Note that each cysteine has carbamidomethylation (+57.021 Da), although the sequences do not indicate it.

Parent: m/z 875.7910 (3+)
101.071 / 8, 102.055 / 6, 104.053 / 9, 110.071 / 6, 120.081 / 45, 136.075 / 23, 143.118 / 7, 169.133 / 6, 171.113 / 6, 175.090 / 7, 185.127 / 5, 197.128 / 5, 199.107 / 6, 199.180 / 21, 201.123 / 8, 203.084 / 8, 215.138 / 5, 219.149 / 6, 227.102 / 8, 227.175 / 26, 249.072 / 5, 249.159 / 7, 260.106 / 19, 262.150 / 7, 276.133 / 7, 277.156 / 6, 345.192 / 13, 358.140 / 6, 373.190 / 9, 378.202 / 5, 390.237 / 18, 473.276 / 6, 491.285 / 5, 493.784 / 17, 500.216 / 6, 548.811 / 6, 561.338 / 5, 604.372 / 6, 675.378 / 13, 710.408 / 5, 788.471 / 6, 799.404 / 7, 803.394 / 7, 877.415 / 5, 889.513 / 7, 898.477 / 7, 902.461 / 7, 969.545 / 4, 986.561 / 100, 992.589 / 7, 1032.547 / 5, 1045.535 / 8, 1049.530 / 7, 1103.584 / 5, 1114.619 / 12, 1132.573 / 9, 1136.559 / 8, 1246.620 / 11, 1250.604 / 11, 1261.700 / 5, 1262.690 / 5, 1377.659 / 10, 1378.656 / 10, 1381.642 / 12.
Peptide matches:
  ILYITPEMAASSSFQPTLNSLVSR: confident, 98%
Modified residues: none | Molecular formula: C117H189N29O37S | Explained intensity: 68% | From protein: ATP-dependent DNA helicase Q5 (RECQL5, O94762) | Protein's organism: Homo sapiens
Peak assignments: imm Q = 101.071; imm E = 102.055; imm M = 104.053; imm F = 120.081; imm Y = 136.075; int(TP-CO) = 171.113; int(MA-CO) = 175.090; int(IT-H2O) = 197.128; int(TP) = 199.107; a(2) = 199.180; int(SL) = 201.123; int(MA) = 203.084; int(IT) = 215.138; int(PE) = 227.102; b(2) = 227.175; int(LY-CO) = 249.159; y(2) = 262.150; int(FQ) = 276.133; int(LY) = 277.156; int(FQP) = 373.190; int(YIT) = 378.202; b(3) = 390.237; int(LYIT) = 491.285; y(9)++ = 493.784; int(PEMAA) = 500.216; y(10)-H2O++ = 548.811; y(5) = 561.338; b(5) = 604.372; y(6) = 675.378; y(7) = 788.471; y(8) = 889.513; y(9)-NH3 = 969.545; y(9) = 986.561; b(9) = 1032.547; b(10) = 1103.584; y(10) = 1114.619; y(11) = 1261.700

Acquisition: Taxonomy: Homo sapiens. Cleavage enzyme: trypsin. Method used for fragmentation: HCD.